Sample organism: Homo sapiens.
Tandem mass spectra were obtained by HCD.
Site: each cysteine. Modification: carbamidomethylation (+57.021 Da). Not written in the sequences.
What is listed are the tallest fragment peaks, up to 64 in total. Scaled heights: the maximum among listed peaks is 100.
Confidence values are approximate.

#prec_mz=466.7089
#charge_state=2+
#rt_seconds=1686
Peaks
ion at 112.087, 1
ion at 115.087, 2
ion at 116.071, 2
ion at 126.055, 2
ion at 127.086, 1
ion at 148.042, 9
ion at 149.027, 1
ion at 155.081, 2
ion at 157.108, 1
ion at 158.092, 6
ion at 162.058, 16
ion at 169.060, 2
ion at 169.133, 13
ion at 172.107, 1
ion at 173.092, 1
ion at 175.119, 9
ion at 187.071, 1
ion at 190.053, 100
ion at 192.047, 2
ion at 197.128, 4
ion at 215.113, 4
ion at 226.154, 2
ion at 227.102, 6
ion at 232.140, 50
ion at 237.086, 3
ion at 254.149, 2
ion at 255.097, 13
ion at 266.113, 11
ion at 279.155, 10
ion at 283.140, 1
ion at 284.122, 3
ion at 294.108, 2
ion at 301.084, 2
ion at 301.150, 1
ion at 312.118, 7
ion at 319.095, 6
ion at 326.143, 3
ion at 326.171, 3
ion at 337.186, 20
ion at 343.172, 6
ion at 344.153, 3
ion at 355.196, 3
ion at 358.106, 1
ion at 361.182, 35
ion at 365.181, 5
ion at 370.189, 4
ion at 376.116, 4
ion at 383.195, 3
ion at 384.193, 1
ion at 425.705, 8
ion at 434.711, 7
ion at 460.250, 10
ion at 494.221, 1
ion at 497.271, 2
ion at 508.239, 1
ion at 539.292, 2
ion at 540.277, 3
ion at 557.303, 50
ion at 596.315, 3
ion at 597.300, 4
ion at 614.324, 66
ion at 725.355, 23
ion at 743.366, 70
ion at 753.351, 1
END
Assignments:
175.119 → y1
232.140 → y2
361.182 → y3
460.250 → y4
557.303 → y5
279.155 → y5^2
614.324 → y6
743.366 → y7
190.053 → b1
319.095 → b2
376.116 → b3
157.108 → y1-18
158.092 → y1-17
215.113 → y2-17
343.172 → y3-18
344.153 → y3-17
539.292 → y5-18
540.277 → y5-17
596.315 → y6-18
597.300 → y6-17
725.355 → y7-18
255.097 → b2-64
301.084 → b2-18
312.118 → b3-64
358.106 → b3-18
508.239 → b5-64
162.058 → a1
434.711 → precursor-64^2
127.086 → int GP-28
155.081 → int GP
169.060 → int EG-18
169.133 → int PV-28
187.071 → int EG
197.128 → int PV
254.149 → int GPV
266.113 → int EGP-18
284.122 → int EGP
326.171 → int PVE
112.087 → imm(R-17)
Sequence: [+42.0106]-M[+15.9949]EGPVEGR, probability 0.99
Mods: acetylation on the N-terminus and oxidation on M1 | Error: -3.9 ppm | Protein match: Receptor-type tyrosine-protein phosphatase-like N (PTPRN, Q16849) | Protein's organism: Homo sapiens | Precursor neutral mass: 931.403 Da